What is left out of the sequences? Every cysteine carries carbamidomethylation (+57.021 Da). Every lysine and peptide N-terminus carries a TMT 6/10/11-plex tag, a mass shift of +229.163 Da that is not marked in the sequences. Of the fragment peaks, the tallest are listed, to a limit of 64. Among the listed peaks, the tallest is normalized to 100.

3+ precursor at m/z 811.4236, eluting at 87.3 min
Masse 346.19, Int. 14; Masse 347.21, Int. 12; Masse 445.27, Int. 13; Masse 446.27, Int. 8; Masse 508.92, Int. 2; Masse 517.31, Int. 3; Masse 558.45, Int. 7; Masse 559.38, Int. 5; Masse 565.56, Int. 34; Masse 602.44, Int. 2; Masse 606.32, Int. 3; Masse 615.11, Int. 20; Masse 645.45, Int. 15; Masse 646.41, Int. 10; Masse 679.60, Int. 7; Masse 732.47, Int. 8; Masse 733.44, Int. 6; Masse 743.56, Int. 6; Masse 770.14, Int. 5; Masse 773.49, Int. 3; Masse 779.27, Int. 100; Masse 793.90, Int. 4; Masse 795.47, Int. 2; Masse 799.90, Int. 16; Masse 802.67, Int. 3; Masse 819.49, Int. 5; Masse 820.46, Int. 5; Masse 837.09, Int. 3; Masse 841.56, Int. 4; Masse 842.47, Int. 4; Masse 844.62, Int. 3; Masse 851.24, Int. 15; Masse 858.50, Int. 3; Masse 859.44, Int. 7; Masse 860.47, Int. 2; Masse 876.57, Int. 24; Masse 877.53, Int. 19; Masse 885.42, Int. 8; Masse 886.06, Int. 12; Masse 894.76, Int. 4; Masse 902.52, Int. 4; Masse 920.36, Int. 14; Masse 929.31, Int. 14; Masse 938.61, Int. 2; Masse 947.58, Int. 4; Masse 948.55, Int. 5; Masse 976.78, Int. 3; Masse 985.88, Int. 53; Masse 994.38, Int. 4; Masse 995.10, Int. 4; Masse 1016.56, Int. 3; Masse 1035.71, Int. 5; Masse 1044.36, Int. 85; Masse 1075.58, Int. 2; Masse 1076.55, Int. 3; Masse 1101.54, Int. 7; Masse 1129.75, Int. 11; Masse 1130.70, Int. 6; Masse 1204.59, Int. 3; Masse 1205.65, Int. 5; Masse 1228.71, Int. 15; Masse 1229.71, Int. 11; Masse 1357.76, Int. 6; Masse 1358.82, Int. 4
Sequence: SSLQQENLVEQAGSSSLVNGR
Assignment confidence: confident, 99%
Alternatives: nothing close
Chemical formula: C97[13C]4H171N30[15N]O38; Monoisotopic mass: 2431.2506 Da; Matched intensity: 70%; Bond coverage: 14 of 20; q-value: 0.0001; Protein: MICAL-like protein 1 (MICALL1, Q8N3F8); Location: 323-343
What each peak is: 346.19 [y3]; 445.27 [y4]; 517.31 [b3]; 558.45 [y5]; 565.56 [b8 2+]; 615.11 [b9 2+]; 645.45 [y6 or b4]; 679.60 [b10 2+]; 732.47 [y7]; 743.56 [b11 2+]; 773.49 [b5]; 779.27 [b12 2+]; 819.49 [y8]; 851.24 [b14 2+]; 858.50 [y9-H2O]; 876.57 [y9]; 902.52 [b6]; 929.31 [b16-H2O 2+]; 947.58 [y10]; 985.88 [b17-H2O 2+]; 1016.56 [b7]; 1044.36 [b18 2+]; 1075.58 [y11]; 1129.75 [b8 or b20 2+]; 1204.59 [y12]; 1228.71 [b9]; 1229.71 [b9 13C]; 1357.76 [b10]; 1358.82 [b10 13C]

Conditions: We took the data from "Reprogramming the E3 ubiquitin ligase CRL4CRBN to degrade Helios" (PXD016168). This sample is of Homo sapiens origin. Proteolysis: trypsin. Fragment spectra were generated by CID and measured on Orbitrap Fusion Lumos. MS2 resolution: low (0.5 m/z tolerance).